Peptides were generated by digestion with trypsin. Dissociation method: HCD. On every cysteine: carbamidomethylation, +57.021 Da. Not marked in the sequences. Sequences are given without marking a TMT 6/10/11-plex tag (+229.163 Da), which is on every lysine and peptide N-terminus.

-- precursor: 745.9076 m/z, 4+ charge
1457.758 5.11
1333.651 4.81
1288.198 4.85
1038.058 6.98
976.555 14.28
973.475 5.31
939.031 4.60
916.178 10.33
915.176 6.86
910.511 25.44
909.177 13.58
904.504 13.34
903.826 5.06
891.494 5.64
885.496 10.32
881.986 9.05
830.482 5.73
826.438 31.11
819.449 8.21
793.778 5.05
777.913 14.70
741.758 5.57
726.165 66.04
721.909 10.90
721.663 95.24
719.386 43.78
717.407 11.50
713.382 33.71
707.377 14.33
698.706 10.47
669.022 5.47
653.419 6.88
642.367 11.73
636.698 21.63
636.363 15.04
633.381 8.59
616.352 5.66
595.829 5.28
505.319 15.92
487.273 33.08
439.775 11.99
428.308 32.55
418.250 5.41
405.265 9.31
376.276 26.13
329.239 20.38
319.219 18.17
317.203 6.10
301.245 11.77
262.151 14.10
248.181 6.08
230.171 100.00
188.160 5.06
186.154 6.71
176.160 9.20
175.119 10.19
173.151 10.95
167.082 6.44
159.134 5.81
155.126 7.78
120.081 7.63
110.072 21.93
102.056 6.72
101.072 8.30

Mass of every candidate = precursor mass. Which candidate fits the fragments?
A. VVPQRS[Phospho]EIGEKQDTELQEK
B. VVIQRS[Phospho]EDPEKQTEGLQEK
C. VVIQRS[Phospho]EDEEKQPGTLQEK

A
Totals of matched b and y ions: 10 for A, 6 for B and 5 for C.

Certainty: confident, 99%
Fragment annotation: 376.276 (y1); 505.319 (y2); 633.381 (y3); 976.555 (y6); 881.986 (y11 2+); 329.239 (b1); 428.308 (b2); 653.419 (b4); 405.265 (b5 2+); 669.022 (b13 3+); 616.352 (y3-NH3); 439.775 (b6-H3PO4 2+); 301.245 (a1); 101.072 (immonium Q); 102.056 (immonium E); 230.171 (intact tag)